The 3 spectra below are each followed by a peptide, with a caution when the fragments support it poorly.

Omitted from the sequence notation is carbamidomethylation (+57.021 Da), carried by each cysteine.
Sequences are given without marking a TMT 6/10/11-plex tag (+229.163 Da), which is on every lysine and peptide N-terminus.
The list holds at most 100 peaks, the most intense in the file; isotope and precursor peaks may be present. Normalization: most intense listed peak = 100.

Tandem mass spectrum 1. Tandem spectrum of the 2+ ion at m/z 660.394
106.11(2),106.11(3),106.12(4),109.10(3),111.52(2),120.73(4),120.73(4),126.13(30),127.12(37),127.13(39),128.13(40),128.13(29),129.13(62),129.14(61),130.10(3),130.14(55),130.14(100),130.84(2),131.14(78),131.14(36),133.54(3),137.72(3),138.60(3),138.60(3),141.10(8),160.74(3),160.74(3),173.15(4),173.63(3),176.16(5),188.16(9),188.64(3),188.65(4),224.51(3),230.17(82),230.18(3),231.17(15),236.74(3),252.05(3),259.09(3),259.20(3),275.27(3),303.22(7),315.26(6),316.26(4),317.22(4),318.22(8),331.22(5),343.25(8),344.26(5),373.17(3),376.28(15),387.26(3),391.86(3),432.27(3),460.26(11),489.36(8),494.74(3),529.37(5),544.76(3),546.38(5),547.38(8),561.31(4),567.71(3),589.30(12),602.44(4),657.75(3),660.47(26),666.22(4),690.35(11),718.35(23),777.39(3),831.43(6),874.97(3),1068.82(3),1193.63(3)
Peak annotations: 126.13 (tag reporter); 127.12 (tag reporter); 127.13 (tag reporter); 128.13 (tag reporter); 128.13 (tag reporter); 129.13 (tag reporter); 129.14 (tag reporter); 130.14 (tag reporter); 130.14 (tag reporter); 131.14 (tag reporter); 131.14 (tag reporter); 230.17 (cleaved tag); 231.17 (cleaved tag isotope); 303.22 (a1+); 331.22 (b1+); 376.28 (y1+); 432.27 (a2+); 460.26 (b2+); 489.36 (y2+); 561.31 (a3+); 589.30 (b3+); 602.44 (y3+); 690.35 (a4+); 718.35 (b4+); 831.43 (b5+)
Top hit: TEEELLK - 0.85 or something unlisted - 0.15
PTMs: only the fixed ones; Molecular formula: C53[13C]8H104N10[15N]2O19; Bonds covered: 6 of 6; Stretches of unproven order: none

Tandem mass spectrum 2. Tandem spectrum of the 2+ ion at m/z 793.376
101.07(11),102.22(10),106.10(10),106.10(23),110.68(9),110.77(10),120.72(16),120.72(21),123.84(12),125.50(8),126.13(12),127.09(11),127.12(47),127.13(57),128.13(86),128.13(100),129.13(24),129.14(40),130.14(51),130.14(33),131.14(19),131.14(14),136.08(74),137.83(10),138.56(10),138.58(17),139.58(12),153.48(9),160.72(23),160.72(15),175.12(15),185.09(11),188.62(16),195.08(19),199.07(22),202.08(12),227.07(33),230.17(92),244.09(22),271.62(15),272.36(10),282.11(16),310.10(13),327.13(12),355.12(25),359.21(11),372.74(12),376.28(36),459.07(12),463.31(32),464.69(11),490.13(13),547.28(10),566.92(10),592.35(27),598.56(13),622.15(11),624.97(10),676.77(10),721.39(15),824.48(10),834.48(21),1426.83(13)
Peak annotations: no ion series assigned
Top hit: not identified

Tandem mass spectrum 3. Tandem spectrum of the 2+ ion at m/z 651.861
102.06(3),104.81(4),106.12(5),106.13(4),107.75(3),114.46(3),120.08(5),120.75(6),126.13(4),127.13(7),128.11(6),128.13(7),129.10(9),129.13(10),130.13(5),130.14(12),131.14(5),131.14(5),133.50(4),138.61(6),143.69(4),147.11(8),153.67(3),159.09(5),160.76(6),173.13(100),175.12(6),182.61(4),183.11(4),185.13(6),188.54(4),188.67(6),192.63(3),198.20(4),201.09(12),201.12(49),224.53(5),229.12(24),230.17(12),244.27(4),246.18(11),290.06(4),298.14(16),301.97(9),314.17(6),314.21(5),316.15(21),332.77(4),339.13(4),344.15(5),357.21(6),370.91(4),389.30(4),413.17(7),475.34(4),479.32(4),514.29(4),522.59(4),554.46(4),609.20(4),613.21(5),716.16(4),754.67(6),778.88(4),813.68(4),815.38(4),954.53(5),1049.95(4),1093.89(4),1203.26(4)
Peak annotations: no ion series assigned
Top hit: not identified

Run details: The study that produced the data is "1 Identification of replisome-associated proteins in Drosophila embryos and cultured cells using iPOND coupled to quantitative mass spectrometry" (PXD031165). Source organism: Drosophila melanogaster. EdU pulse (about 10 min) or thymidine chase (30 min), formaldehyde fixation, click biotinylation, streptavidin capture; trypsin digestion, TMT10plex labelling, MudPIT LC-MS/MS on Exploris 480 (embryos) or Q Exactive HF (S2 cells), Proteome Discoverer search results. The sample: material: whole embryos; time: 3-5 h after egg laying (post-MZT); extract: iPOND streptavidin pull-down of EdU-labelled nascent chromatin; multiplexed conditions: EdU pulse and thymidine chase replicates. The proteins were cleaved with trypsin. Note that fragmentation was by HCD.